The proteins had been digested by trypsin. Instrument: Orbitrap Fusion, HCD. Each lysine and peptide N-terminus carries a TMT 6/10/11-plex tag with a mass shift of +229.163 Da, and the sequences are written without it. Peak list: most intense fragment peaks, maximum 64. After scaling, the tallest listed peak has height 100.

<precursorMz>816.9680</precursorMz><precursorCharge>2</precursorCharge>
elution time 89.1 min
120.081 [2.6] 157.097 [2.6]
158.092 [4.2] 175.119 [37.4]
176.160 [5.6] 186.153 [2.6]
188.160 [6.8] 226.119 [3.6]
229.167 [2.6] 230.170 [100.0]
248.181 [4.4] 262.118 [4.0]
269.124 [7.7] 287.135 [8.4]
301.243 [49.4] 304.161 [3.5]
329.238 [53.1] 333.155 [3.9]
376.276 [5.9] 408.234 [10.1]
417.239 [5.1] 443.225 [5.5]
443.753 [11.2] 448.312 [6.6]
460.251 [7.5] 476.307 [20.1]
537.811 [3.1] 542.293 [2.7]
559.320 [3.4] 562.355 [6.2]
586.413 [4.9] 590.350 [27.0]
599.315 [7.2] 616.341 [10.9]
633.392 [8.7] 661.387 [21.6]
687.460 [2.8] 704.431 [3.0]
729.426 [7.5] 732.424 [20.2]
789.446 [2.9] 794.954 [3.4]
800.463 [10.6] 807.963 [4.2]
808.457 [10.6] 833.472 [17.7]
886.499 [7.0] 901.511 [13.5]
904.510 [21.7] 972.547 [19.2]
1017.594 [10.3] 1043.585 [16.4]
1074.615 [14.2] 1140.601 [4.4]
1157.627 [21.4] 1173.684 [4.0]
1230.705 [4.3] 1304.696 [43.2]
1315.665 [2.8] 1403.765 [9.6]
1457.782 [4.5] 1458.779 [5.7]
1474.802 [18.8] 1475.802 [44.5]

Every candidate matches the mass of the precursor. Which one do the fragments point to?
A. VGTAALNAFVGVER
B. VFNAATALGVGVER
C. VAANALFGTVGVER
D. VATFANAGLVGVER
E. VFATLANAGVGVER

Selected: B, VFNAATALGVGVER. Match counts for b and y ions: 9 for A, 23 for B, 9 for C, 13 for D and 13 for E.

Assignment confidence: confident, 99%
Labelled peaks: 120.081: F immonium, 157.097: internal GV, 158.092: y1-NH3, 175.119: y1, 230.170: tag ion, 262.118: internal FN, 287.135: y2-NH3, 301.243: a1, 304.161: y2, 329.238: b1, 333.155: internal FNA, 443.225: y4-NH3, 448.312: a2, 460.251: y4, 476.307: b2, 542.293: y5-NH3, 559.320: y5, 562.355: a3, 590.350: b3, 599.315: y6-NH3, 616.341: y6, 633.392: a4, 661.387: b4, 704.431: a5, 729.426: y7, 732.424: b5, 800.463: y8, 807.963: p-H2O^2, 808.457: p-NH3^2, 833.472: b6, 886.499: b7-H2O, 901.511: y9, 904.510: b7, 972.547: y10, 1017.594: b8, 1043.585: y11, 1074.615: b9, 1140.601: y12-NH3, 1157.627: y12, 1173.684: b10, 1230.705: b11, 1304.696: y13